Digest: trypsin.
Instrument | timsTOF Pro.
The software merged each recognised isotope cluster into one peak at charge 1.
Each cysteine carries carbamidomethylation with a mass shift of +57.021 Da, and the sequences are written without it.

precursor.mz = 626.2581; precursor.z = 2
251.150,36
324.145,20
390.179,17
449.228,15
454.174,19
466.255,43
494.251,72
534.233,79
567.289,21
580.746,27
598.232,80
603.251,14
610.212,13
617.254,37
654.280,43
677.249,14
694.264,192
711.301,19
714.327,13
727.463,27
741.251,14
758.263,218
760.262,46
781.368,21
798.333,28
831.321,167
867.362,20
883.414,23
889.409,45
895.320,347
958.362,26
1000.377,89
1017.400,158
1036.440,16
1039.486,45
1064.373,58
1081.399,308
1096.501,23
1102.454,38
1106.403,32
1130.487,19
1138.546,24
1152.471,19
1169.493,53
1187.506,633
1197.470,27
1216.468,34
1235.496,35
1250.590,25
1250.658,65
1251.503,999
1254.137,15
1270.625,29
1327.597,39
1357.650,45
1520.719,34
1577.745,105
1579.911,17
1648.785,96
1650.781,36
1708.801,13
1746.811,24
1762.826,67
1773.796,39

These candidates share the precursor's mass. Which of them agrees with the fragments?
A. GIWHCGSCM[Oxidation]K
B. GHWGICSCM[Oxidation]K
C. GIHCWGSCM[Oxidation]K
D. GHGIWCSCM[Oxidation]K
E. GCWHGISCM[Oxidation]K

GIWHCGSCM[Oxidation]K (A). Matched b and y fragment ions: 10 for A, 4 for B, 7 for C, 4 for D and 4 for E.

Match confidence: 99%
Interpreted peaks: 390.179 = y3-CH4SO | 454.174 = y3 | 466.255 = a4 | 494.251 = b4 | 534.233 = y5-CH4SO | 598.232 = y5 | 617.254 = parent-H2O++ | 654.280 = b5 | 694.264 = y6-CH4SO | 711.301 = b6 | 758.263 = y6 | 798.333 = b7 | 831.321 = y7-CH4SO | 895.320 = y7 | 958.362 = b8 | 1017.400 = y8-CH4SO | 1064.373 = y8-NH3 | 1081.399 = y8 | 1130.487 = y9-CH4SO | 1251.503 = parent